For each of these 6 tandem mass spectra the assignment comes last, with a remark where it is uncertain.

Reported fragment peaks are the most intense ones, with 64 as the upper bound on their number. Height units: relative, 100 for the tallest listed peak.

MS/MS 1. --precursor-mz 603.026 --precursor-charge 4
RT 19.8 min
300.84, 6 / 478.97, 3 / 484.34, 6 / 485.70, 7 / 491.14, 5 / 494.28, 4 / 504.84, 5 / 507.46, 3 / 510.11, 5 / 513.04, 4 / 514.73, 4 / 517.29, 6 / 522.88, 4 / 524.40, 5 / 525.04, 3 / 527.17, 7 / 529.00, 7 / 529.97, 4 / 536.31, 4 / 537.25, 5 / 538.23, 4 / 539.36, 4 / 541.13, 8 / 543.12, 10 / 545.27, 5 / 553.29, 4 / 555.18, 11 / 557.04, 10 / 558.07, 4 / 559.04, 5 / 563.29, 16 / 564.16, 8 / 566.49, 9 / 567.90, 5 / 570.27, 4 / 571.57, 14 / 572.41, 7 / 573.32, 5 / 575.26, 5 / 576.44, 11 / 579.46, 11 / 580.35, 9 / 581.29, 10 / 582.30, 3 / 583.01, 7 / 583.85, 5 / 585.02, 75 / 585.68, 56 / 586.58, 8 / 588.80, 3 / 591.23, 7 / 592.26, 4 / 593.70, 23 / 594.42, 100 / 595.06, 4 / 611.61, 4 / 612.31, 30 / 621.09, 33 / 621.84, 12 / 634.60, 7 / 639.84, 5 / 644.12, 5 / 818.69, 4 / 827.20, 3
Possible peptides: unassigned
Measured neutral mass: 2408.075 Da

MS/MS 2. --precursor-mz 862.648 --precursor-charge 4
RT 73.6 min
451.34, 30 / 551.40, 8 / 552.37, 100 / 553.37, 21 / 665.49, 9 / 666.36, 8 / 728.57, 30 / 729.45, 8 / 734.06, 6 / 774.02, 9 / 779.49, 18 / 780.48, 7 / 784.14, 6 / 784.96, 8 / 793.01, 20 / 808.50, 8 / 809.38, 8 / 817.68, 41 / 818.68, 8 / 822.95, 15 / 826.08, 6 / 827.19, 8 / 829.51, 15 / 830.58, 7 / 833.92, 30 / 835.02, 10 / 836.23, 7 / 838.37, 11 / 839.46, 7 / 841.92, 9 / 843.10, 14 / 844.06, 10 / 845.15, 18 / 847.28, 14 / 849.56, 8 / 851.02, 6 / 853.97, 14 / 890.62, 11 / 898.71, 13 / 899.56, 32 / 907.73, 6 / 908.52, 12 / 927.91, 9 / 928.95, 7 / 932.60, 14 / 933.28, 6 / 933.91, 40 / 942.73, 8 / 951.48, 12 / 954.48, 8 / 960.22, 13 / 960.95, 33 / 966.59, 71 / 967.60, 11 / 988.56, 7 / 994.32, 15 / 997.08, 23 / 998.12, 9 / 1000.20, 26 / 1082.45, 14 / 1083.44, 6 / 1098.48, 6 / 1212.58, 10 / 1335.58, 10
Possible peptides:
1) [TMTpro]-DVM[Oxidation]SDETNNEETESPS[Phospho]QEFVNITK[TMTpro] | 0.40
2) [TMTpro]-DVM[Oxidation]SDETNNEETES[Phospho]PSQEFVNITK[TMTpro] | 0.40
3) none of these | 0.20
Measured neutral mass: 3446.563 Da
Fragment matches, taking the likeliest candidate: [(552.37, "y2"), (817.68, "y11++"), (451.34, "y1"), (1000.20, "b15++"), (997.08, "y14++"), (553.37, "y2 M+1"), (779.49, "y4"), (932.60, "y13++"), (951.48, "b14++"), (838.37, "parent-H3PO4++++"), (1212.58, "b8"), (774.02, "y10++"), (665.49, "y3"), (780.48, "y4 M+1")]

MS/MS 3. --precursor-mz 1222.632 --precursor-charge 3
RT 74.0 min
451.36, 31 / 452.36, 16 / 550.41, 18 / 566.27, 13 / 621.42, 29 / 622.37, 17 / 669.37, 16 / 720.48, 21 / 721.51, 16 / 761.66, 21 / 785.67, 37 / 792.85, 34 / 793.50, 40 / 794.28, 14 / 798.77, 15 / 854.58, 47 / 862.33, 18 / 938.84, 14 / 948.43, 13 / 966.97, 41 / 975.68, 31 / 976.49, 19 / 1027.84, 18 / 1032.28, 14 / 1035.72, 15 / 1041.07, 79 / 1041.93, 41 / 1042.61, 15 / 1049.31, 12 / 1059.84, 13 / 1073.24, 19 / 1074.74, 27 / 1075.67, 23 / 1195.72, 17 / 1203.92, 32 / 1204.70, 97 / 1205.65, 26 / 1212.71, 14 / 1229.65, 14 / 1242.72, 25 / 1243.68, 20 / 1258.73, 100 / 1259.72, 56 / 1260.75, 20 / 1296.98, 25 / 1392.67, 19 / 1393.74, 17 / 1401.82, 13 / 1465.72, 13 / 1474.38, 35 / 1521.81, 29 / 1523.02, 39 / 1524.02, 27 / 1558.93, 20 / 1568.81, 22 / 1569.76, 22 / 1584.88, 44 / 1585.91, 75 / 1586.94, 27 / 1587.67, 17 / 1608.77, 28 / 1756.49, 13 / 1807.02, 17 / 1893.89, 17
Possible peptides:
1) [TMTpro]-GLGHGAFGEVYEGQ[Deamidated]VSGMPNDPSP[Oxidation]LQVAVK[TMTpro] | 0.75
2) [TMTpro]-GLGHGAFGEVYEGQVSGM[Oxidation]PNDPSPLQ[Deamidated]VAVK[TMTpro] | 0.15
3) [TMTpro]-GLGHGAFGEVYEGQ[Deamidated]VSGMPNDP[Oxidation]SPLQVAVK[TMTpro] | 0.05
Measured neutral mass: 3664.874 Da
Fragment matches, taking the likeliest candidate: [(1258.73, "y9"), (1204.70, "b21++"), (1259.72, "y9 M+1"), (854.58, "b14++"), (1584.88, "y12"), (966.97, "b17-H2O++"), (1523.02, "b27++"), (451.36, "y1"), (1521.81, "b12"), (621.42, "y3"), (1608.77, "b29++"), (1074.74, "y7"), (1296.98, "b23++"), (1075.67, "y7 M+1"), (761.66, "b12++"), (720.48, "y4"), (1558.93, "b28++ or y27-H2O++"), (1073.24, "y18++"), (1392.67, "b11"), (550.41, "y2"), (1195.72, "b21-H2O++"), (1807.02, "b15"), (1393.74, "b11 M+1"), (1893.89, "b16"), (669.37, "b4"), (1035.72, "y17-H2O++"), (1229.65, "b10"), (566.27, "b9++")]

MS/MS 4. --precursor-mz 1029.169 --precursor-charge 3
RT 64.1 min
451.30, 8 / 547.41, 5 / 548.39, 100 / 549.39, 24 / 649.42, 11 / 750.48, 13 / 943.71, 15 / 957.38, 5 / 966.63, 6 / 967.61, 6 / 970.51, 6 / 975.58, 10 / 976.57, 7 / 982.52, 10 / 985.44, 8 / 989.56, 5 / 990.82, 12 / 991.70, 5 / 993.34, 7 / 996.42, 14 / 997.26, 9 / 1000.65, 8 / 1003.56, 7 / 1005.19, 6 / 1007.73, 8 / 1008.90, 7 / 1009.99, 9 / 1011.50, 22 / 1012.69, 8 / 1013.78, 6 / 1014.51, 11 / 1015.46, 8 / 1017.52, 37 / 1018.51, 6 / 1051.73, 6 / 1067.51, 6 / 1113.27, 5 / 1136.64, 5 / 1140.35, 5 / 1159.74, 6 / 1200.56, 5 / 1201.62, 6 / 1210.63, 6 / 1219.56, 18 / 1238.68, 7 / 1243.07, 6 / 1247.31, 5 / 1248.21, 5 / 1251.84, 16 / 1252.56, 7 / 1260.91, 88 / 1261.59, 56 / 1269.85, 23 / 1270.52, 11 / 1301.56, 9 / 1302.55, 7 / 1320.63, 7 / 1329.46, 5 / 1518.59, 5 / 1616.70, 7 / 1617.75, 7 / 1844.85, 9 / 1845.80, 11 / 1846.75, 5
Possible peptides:
1) TDVIQGDDVADATSEVEVSSTSETTPK[TMTpro] | 0.99
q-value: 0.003; Measured neutral mass: 3084.485 Da
Fragment matches: [(548.39, "y2"), (1260.91, "b25-H2O++"), (549.39, "y2 M+1"), (1269.85, "b25++"), (943.71, "y15++"), (996.42, "b10-H2O"), (750.48, "y4"), (649.42, "y3"), (1845.80, "b18 M+1"), (1014.51, "b10"), (1844.85, "b18"), (997.26, "b10-H2O M+1"), (1009.99, "b20++"), (1301.56, "b13"), (451.30, "y1"), (1015.46, "b10 M+1"), (1617.75, "b16 M+1"), (1302.55, "b13 M+1"), (1616.70, "b16"), (1067.51, "y7"), (1200.56, "b12"), (1136.64, "y8-H2O")]

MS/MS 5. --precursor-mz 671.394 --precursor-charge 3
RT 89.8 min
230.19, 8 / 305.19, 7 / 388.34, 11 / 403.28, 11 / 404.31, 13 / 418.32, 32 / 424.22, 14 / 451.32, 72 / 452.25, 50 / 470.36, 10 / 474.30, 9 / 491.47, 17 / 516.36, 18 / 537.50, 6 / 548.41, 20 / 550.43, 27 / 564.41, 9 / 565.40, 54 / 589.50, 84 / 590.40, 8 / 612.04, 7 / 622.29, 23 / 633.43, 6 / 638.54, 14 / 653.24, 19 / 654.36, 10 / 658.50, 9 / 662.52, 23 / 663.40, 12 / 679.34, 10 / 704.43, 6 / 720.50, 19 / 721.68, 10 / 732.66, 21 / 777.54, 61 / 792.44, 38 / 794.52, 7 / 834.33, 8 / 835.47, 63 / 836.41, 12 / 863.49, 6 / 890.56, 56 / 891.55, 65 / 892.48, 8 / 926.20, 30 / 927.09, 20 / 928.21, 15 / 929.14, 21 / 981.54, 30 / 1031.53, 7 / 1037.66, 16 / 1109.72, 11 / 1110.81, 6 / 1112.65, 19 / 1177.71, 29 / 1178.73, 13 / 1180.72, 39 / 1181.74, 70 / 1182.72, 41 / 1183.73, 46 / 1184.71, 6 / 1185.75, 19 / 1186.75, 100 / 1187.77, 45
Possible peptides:
1) MK[TMTpro]DGVPVPLIIAAGGGGR | 0.98
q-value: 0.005; Measured neutral mass: 2011.160 Da
Fragment matches: [(589.50, "y13++"), (835.47, "b5"), (418.32, "b5++"), (981.54, "y11"), (1177.71, "y13"), (516.36, "b7++"), (491.47, "y11++"), (1178.73, "y13 M+1"), (836.41, "b5 M+1"), (403.28, "y5"), (679.34, "b3"), (658.50, "y8"), (564.41, "b2"), (474.30, "y6"), (834.33, "b14++"), (1031.53, "b7")]

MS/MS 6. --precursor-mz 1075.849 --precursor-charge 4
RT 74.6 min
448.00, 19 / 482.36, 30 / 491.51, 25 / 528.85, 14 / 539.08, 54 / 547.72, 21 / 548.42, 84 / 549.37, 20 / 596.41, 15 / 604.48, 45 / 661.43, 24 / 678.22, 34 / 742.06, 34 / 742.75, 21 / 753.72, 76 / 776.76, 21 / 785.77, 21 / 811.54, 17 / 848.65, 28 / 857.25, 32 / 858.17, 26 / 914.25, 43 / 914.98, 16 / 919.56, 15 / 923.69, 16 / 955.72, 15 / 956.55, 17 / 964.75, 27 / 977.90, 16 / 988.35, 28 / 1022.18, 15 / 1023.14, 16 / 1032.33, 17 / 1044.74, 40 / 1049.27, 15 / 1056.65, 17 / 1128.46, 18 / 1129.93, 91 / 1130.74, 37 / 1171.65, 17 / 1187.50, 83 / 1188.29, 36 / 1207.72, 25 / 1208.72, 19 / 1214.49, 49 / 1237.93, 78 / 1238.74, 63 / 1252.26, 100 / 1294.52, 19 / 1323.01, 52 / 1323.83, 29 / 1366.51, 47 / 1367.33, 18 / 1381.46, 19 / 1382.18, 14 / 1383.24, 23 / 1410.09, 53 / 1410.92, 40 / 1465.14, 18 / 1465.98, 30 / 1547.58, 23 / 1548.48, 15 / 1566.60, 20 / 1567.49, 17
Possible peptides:
1) [TMTpro]-GPHLANSILFQSSGLTN[Deamidated]GIIEEK[TMTpro]DIHEELPK[TMTpro] | 0.90
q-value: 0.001; Measured neutral mass: 4299.367 Da
Fragment matches: [(1129.93, "y14++"), (548.42, "y2"), (1187.50, "y15++"), (1237.93, "y16++"), (1410.09, "y20++"), (1323.01, "y18++"), (1366.51, "y19++"), (604.48, "b9++"), (914.25, "b15++"), (1044.74, "b24+++ or y12++"), (678.22, "b10++"), (742.06, "b11++"), (988.35, "y11++"), (964.75, "b16++"), (491.51, "b7++"), (1207.72, "b9"), (661.43, "y3"), (1547.58, "y22++"), (547.72, "b8++"), (785.77, "b12++ or y15-H2O+++"), (549.37, "y2 M+1"), (1566.60, "b24++"), (1208.72, "b9 M+1"), (448.00, "b6++"), (1294.52, "y17++"), (1056.65, "y6"), (923.69, "y10++"), (919.56, "y5"), (955.72, "b16-H2O++"), (1022.18, "b17++"), (596.41, "b3"), (528.85, "y6++")]

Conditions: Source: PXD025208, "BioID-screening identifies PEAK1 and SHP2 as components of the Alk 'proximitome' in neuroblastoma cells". Species: Homo sapiens. The sample: strain: neuroblastoma cell line expressing inducible ALK-BirA*; material: cells; extract: streptavidin pull-down of biotinylated proteins. Proteins were digested with trypsin. Spectra were acquired by CID fragmentation; the instrument was Orbitrap Fusion Lumos. Expect fragment mass errors of up to 0.5 m/z.